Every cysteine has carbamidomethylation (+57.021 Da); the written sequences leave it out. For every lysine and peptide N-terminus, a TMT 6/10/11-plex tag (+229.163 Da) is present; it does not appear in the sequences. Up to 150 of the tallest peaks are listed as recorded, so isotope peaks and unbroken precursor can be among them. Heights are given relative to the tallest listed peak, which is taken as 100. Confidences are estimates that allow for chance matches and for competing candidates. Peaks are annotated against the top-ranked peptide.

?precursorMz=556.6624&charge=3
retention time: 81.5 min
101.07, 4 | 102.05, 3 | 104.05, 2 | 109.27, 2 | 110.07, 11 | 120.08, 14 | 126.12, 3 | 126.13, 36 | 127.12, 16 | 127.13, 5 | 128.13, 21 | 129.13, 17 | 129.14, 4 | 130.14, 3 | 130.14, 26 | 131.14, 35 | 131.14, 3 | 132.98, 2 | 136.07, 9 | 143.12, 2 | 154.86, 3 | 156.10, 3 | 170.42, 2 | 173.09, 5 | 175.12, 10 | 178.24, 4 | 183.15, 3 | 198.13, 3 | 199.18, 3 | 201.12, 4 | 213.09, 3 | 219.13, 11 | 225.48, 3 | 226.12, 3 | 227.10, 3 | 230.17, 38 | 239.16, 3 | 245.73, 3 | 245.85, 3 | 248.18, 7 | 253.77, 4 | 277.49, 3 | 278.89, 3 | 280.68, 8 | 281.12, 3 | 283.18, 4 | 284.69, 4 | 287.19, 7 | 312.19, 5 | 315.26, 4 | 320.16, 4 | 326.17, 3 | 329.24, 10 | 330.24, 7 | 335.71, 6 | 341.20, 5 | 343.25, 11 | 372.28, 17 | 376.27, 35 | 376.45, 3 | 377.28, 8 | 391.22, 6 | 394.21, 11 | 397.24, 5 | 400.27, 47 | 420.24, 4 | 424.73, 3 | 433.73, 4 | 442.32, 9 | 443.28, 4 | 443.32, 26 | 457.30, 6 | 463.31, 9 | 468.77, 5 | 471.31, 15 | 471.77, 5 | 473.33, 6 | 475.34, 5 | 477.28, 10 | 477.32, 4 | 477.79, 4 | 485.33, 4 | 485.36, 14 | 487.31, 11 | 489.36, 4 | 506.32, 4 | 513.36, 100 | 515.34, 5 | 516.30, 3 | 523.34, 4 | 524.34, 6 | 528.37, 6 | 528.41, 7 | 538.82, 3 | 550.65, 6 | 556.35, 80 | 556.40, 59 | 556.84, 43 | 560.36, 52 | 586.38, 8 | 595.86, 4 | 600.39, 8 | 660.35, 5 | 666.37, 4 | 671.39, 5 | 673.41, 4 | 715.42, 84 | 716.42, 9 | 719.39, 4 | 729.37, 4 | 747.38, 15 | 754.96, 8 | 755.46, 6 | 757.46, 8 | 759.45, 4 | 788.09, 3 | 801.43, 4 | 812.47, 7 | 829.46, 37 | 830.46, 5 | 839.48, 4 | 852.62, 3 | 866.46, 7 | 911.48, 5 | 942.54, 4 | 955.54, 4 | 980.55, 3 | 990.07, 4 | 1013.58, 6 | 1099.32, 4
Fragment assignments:
ion	m/z
y1	376.27
y2	463.31
y3	560.36
y3++	280.68
y5	759.45
y7++	477.28
b1	287.19
b2	400.27
b3	487.31
b4	600.39
b5	715.42
b6	812.47
b8	980.55
y4-NH3	671.39
y4-H2O++	335.71
y6-NH3	839.48
y6-NH3++	420.24
y7-NH3++	468.77
a2	372.28
prec-H2O+++	550.65
internal-LDP	326.17
internal-PPAQ	394.21
imm(Q)	101.07
whole tag	230.17
tag reporter	126.12
tag reporter	126.13
tag reporter	127.12
tag reporter	127.13
tag reporter	128.13
tag reporter	129.13
tag reporter	129.14
tag reporter	130.14
tag reporter	130.14
tag reporter	131.14
tag reporter	131.14
y1 M+1	377.28
y7++ M+1	477.79
b5 M+1	716.42
Proposed sequence: GLSLDPPAQPSK
Est. probability: 99%
Mods: only the fixed ones
Error: -0.4 ppm
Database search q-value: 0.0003
Protein's organism: Felis catus
Observed mass: 1666.965 Da
Order taken from the database: none

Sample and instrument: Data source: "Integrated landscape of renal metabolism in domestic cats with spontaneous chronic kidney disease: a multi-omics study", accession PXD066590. Sampled organism(s): Felis catus. Sample conditions: material: kidney cortex. The digesting enzyme was trypsin. Analysis was carried out on Orbitrap Fusion Lumos.